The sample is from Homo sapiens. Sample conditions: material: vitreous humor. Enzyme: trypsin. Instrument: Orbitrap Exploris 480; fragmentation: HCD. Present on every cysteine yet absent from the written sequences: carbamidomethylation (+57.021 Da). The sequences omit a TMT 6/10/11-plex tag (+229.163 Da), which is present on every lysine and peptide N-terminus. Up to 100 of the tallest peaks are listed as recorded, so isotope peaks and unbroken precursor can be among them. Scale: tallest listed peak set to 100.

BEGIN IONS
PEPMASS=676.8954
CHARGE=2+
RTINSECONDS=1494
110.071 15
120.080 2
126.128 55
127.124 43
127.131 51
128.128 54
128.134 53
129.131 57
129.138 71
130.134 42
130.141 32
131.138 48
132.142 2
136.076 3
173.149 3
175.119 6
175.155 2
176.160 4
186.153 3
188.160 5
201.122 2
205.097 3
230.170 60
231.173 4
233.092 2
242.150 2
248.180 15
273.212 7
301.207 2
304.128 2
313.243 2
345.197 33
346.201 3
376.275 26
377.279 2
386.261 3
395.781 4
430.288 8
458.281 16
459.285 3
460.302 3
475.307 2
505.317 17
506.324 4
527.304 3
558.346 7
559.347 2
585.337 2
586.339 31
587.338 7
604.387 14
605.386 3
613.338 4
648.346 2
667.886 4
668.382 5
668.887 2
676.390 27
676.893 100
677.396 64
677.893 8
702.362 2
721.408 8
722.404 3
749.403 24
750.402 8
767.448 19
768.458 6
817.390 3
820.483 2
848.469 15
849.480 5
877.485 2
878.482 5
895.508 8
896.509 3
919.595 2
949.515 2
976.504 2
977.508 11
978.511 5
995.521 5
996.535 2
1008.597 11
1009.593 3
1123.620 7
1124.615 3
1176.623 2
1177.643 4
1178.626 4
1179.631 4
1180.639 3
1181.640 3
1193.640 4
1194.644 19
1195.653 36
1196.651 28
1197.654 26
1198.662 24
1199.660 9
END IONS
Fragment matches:
- 126.13: tag reporter
- 127.12: tag reporter
- 127.13: tag reporter
- 128.13: tag reporter
- 128.13: tag reporter
- 129.13: tag reporter
- 129.14: tag reporter
- 130.13: tag reporter
- 130.14: tag reporter
- 131.14: tag reporter
- 132.14: tag reporter M+1
- 136.08: immonium Y
- 230.17: cleaved tag
- 231.17: cleaved tag M+1
- 242.15: int LQ
- 345.20: b1
- 346.20: b1 M+1
- 376.28: y1
- 377.28: y1 M+1
- 430.29: a2
- 458.28: b2
- 459.29: b2 M+1
- 505.32: y2
- 506.32: y2 M+1
- 558.35: a3
- 559.35: a3 M+1
- 586.34: b3
- 587.34: b3 M+1
- 604.39: y3
- 605.39: y3 M+1
- 667.89: parent-H2O^2
- 668.38: parent-NH3^2
- 668.89: parent-NH3^2 M+1
- 676.89: parent^2
- 677.40: parent^2 M+1
- 677.89: parent^2 M+2
- 721.41: a4
- 749.40: b4
- 750.40: b4 M+1
- 767.45: y4
- 768.46: y4 M+1
- 848.47: b5
- 849.48: b5 M+1
- 878.48: y5-NH3
- 895.51: y5
- 896.51: y5 M+1
- 949.52: a6
- 977.51: b6
- 978.51: b6 M+1
- 1008.60: y6
- 1009.59: y6 M+1
Proposed sequence: DLQYVEK
Estimated probability: 99%
Calculated mass: 1351.7753 Da
Precursor error: +0.7 ppm
Protein match: Noelin (OLFM1, Q99784)
Order not shown by the fragments: none